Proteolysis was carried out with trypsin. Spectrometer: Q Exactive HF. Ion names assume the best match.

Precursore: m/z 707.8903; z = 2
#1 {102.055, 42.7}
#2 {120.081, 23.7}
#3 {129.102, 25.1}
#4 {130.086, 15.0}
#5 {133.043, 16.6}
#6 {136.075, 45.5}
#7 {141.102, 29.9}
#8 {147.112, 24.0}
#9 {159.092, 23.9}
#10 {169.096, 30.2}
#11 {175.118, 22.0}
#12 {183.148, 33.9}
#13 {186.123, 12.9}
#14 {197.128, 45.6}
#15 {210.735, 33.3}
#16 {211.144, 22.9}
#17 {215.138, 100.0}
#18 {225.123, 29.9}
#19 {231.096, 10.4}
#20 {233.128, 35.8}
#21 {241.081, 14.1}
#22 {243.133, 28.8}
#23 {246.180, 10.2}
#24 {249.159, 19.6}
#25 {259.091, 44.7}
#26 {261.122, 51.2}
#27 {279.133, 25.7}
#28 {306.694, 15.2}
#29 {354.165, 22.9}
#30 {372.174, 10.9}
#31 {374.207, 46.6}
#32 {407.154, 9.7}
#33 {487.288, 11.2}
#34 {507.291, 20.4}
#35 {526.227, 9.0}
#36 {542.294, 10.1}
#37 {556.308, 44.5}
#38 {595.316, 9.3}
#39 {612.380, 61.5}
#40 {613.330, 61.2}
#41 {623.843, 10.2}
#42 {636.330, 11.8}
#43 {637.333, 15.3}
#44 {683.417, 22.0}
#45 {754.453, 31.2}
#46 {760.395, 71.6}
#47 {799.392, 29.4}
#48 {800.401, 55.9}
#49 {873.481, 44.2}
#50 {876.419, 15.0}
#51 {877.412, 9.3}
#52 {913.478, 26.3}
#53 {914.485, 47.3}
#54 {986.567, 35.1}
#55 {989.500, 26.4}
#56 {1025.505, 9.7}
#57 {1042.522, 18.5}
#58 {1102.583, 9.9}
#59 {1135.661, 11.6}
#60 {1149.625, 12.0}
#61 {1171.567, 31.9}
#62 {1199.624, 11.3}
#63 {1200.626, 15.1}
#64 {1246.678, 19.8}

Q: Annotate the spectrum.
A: 147.112 is y1, 556.308 is y6, 613.330 is y7, 760.395 is y8, 873.481 is y9, 986.567 is y10, 1149.625 is y11, 1246.678 is y12, 623.843 is y12++, 169.096 is b2, 542.294 is b5, 129.102 is y1-H2O, 130.086 is y1-NH3, 186.123 is y2-H2O, 595.316 is y7-H2O, 141.102 is a2, 374.207 is int PYL, 487.288 is int PYLI, 120.081 is Imm-F, 136.075 is Imm-Y

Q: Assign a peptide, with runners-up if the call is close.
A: PAPYLIFGPPGTGK, probability 99%

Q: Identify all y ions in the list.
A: y1, y6, y7, y8, y9, y10, y11 and y12.

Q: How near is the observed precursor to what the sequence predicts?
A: The calculated value is m/z 707.8901, and the resulting error is +0.3 ppm.